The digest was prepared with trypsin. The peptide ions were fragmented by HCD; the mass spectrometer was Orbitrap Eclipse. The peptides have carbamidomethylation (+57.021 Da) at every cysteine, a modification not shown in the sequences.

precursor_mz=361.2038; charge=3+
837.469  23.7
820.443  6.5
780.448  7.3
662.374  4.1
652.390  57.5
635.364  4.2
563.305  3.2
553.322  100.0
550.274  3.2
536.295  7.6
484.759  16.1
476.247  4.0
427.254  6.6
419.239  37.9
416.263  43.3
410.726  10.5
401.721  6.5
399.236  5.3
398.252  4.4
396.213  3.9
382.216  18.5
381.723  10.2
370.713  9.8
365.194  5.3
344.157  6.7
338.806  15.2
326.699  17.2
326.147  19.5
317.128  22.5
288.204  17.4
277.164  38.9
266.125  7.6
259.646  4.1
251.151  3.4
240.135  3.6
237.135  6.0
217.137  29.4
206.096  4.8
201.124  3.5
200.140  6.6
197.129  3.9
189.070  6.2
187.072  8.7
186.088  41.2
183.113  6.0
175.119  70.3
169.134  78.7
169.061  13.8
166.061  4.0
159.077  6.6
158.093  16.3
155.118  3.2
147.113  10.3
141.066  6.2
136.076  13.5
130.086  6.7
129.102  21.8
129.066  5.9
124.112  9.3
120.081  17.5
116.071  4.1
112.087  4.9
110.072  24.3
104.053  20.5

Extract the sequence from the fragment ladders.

For precursor m/z 361.2038 and charge 3+: neutral mass 1080.590 Da.

The y ladder begins at 19.018 (water plus a proton) and is read from the C-terminus:
y1 175.119: +156.101 = R
y2 288.204: +113.085 = L/I
y3 416.263: +128.059 = Q
y4 553.322: +137.059 = H
y5 652.390: +99.068 = V
y6 780.448: +128.058 = Q
y7 837.469: +57.021 = G
End of the y ladder to MH+: 244.13 = possibly F + P, or L/I + M

So far the sequence reads <244.13>GQVHQLR, with masses in place of the unread parts. Mass does not tell L from I, so L stands for either.

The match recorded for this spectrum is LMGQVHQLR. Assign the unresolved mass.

244.13: LM, 244.125 by calculation
Peptide mass: 1080.586 Da (calculated).

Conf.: confident
Labelled peaks:
imm M 104.053
imm H 110.072
imm R-NH3 112.087
y1-NH3 158.093
y1 175.119
internal GQ 186.088
internal MG 189.070
a2 217.137
internal VH 237.135
internal HQ 266.125
y4++ 277.164
y2 288.204
internal MGQ 317.128
y5++ 326.699
internal QVH 365.194
y6-NH3++ 382.216
y3-H2O 398.252
y3-NH3 399.236
y7-NH3++ 410.726
y3 416.263
y7++ 419.239
y8-NH3++ 476.247
y8++ 484.759
y4-NH3 536.295
y4 553.322
y5-NH3 635.364
y5 652.390
y6 780.448
y7-NH3 820.443
y7 837.469